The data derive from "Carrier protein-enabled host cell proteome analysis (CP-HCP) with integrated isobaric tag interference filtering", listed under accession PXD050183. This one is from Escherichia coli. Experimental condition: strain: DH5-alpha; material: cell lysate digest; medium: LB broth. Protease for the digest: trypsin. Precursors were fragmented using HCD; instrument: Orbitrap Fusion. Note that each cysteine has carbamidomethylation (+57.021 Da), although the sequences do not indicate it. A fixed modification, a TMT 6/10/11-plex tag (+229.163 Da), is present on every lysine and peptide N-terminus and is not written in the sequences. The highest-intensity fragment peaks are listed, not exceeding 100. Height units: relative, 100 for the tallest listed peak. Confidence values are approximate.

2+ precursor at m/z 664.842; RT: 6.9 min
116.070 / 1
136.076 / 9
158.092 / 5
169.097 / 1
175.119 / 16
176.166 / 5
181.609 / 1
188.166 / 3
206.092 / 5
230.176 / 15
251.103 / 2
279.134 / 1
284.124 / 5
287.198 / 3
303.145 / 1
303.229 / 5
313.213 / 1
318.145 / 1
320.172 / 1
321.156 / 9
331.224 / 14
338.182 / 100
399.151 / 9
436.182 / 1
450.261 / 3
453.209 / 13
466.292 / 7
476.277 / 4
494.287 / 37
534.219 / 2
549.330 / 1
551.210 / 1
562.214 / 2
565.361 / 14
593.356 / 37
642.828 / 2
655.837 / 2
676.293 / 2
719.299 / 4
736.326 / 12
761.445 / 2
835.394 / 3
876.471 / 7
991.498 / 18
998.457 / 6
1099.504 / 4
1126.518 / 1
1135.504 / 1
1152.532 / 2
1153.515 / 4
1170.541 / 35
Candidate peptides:
1. TYVPADDYR (very strong)
Formula: C57[13C]4H90N13[15N]O19; Calculated monoisotopic mass: 1327.6611 Da; Matched intensity: 77%; Bonds covered: 7 of 8; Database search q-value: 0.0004; Protein: Pyruvate dehydrogenase E1 component (aceE, P0AFG9); Species: Escherichia coli; Measured neutral mass: 1327.669 Da
Peak labels:
136.076,imm. Y
158.092,y1-NH3
169.097,internal PA
175.119,y1
284.124,internal PAD
320.172,y2-H2O
321.156,y2-NH3
331.224,b1
338.182,y2
399.151,internal PADD
436.182,y3-NH3
453.209,y3
466.292,a2
476.277,b2-H2O
494.287,b2
551.210,y4-NH3
562.214,internal PADDY
565.361,a3
593.356,b3
655.837,prec-H2O++
719.299,y6-NH3
736.326,y6
761.445,b5
835.394,y7
876.471,b6
991.498,b7
998.457,y8